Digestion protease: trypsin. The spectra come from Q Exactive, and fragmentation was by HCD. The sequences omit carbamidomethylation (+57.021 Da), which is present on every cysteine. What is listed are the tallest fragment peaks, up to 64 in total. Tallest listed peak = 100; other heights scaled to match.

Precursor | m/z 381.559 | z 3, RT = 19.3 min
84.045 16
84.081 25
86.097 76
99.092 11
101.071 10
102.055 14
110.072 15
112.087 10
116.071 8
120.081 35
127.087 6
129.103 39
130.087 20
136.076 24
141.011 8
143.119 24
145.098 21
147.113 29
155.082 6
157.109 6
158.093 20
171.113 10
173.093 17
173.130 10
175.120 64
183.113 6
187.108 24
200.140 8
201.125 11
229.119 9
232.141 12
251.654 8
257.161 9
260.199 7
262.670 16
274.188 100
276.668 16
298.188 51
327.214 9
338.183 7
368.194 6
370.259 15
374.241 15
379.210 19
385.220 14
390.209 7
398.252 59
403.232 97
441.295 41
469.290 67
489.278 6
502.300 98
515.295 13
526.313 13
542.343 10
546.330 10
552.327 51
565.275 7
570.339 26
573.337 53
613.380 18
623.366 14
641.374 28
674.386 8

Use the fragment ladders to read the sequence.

The precursor ion (m/z 381.559, charge 3+) has a neutral mass of 1141.655 Da.

y ladder, starting at 19.018 for water plus a proton, read from the C-terminus:
y1 175.120: +156.102 = R
y2 274.188: +99.068 = V
y3 403.232: +129.044 = E
y4 502.300: +99.068 = V
y5 573.337: +71.037 = A
y6 674.386: +101.049 = T
Subtract the last y ion from the whole peptide (MH+): 468.28 = a stretch of undetermined residues

In the b series, reading runs from the N-terminus and begins at a proton (1.007):
b 327.214: +326.207 = a stretch of undetermined residues
b 398.252: +71.038 = A
b 469.290: +71.038 = A
b 570.339: +101.049 = T
b 641.374: +71.035 = A

Putting the steps together: {326.207}AATAVEVR. This is not a full sequence.

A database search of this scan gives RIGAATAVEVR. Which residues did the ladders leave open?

326.207 = RIG (calculated 326.207)
The whole peptide comes to 1141.657 Da, against 1141.655 measured.

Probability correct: 99%
Peak identities: 84.05 [imm E-18], 86.10 [imm L/I], 102.06 [imm E], 112.09 [imm R-17], 127.09 [b2-17(2+)], 143.12 [internal IG-28], 145.10 [internal AT-28], 155.08 [internal AT-18], 157.11 [y1-18], 158.09 [y1-17], 171.11 [internal IG], 173.09 [internal AT], 175.12 [y1], 201.13 [internal VE-28], 229.12 [internal VE], 251.65 [y4(2+)], 257.16 [y2-17], 274.19 [y2], 276.67 [b6-18(2+)], 327.21 [b3], 370.26 [a4], 385.22 [y3-18], 398.25 [b4], 403.23 [y3], 441.30 [a5], 469.29 [b5], 502.30 [y4], 542.34 [a6], 552.33 [b6-18], 570.34 [b6], 573.34 [y5], 613.38 [a7], 623.37 [b7-18], 641.37 [b7], 674.39 [y6]